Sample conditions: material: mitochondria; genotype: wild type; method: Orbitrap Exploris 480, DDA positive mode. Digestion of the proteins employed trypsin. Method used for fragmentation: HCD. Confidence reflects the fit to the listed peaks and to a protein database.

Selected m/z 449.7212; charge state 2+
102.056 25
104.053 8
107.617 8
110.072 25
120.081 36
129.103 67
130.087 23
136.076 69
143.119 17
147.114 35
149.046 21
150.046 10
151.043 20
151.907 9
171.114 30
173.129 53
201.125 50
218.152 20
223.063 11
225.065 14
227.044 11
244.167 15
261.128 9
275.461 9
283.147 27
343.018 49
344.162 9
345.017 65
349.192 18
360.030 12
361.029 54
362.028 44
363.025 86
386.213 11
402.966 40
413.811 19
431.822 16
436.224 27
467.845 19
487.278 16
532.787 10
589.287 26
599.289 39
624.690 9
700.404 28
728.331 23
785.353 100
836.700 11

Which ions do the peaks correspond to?
147.114: y1 +K | 218.152: y2 +A | 349.192: y3 +M | 436.224: y4 +S | 599.289: y5 +Y | 728.331: y6 +E | 785.353: y7 +G | 171.114: b2 +LG | 129.103: y1-H2O | 130.087: y1-NH3 | 201.125: y2-NH3 | 143.119: a2 | 102.056: imm(E) | 104.053: imm(M) | 136.076: imm(Y)

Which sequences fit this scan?
LGEYSMAK
Confidence: 99%

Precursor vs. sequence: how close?
The m/z calculates to 449.7206, so the error is +1.4 ppm.

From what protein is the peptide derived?
Mitochondrial fission 1 protein (FIS1, P40515), residues 90 to 97.